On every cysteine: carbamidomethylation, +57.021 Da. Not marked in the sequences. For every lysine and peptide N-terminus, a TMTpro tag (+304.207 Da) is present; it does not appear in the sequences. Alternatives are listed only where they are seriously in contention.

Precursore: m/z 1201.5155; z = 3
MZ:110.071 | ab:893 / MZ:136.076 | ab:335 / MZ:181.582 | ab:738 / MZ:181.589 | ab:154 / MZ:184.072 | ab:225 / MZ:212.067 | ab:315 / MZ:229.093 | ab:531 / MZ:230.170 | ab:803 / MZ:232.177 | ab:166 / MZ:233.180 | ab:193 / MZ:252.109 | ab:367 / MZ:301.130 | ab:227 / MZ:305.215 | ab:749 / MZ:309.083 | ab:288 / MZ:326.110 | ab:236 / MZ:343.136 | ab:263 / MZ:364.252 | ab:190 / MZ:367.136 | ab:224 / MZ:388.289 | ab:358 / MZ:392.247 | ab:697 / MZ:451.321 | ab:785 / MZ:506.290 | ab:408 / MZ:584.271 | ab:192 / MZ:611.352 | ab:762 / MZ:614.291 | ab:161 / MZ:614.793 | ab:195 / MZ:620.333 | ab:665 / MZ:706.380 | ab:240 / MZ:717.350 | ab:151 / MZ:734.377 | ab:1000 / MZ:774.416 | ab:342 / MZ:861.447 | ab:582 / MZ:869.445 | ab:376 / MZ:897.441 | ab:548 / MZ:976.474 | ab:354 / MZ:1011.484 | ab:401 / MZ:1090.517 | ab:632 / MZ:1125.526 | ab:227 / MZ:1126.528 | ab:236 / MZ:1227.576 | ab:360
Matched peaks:
451.321 → y1
611.352 → y2
774.416 → y3
861.447 → y4
976.474 → y5
1090.517 → y6
1227.576 → y7
614.291 → y7++
392.247 → b1
506.290 → b2
620.333 → b3
734.377 → b4
897.441 → b5
1011.484 → b6
1125.526 → b7
717.350 → b4-NH3
364.252 → a1
706.380 → a4
869.445 → a5
229.093 → int NN
252.109 → int HN
301.130 → int YH
343.136 → int NNN
367.136 → int HND
110.071 → Imm-H
136.076 → Imm-Y
305.215 → cleaved tag
614.793 → y7++ isotope
1126.528 → b7 isotope
Top hit: SNNNYNNNNNECNNNNYHNDSYCK
Confidence in the match: 0.99
Other contenders: -
Mods: only the fixed ones
Molecular formula: C132[13C]14H214N44[15N]4O55S2
Calculated mass: 3601.5217 Da
Mass error: +0.8 ppm
Share of listed intensity explained: 78%
Bond coverage: 14 of 23
From protein: Uncharacterized protein (PF3D7_0726400, C0H4P4)
Residues: 4542-4565
Species: Plasmodium falciparum
Observed mass: 3601.525 Da
Order not shown by the fragments: N8-Y17

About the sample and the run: Organism of origin: Plasmodium falciparum 3D7. The sample: strain: 3D7; material: schizonts; treatment: compound 2 for 2 h then washout for 15 min; extract: phosphopeptides (SMOAC TiO2 and Fe-NTA), high pH reversed-phase fraction; tmt mix: PKG-GFP control, pkg T695A and pkg T695E lines (rapamycin treated), 3 biological x 2 technical replicates; fraction: 4. Digestion protease: trypsin. Fragmentation was carried out by HCD, with Orbitrap Eclipse as the instrument.